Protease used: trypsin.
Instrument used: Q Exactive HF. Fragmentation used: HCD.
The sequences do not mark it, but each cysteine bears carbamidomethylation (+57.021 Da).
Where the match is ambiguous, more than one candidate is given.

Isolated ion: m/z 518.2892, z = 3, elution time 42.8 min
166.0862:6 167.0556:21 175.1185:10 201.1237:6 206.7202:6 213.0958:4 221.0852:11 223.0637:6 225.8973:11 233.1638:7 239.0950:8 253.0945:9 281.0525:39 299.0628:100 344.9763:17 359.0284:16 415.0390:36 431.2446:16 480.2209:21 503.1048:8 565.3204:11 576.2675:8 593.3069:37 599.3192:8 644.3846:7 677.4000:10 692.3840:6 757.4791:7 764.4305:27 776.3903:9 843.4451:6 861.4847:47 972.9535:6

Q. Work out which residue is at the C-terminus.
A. R, that is, arginine.

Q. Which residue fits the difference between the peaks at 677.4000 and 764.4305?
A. A residue mass of 87.0320, that of serine (S), matches the observed gap of 87.0305.

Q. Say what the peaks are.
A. 175.1185 is y1+, 677.4000 is y5+, 764.4305 is y6+, 861.4847 is y7+, 431.2446 is y7++, 253.0945 is b2+, 480.2209 is b5+, 593.3069 is b6+, 692.3840 is b7+

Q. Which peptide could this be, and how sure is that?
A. HDVAGIVPSFELLR 0.99

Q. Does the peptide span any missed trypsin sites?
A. It has none.

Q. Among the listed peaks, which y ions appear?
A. y1, y5, y6 and y7.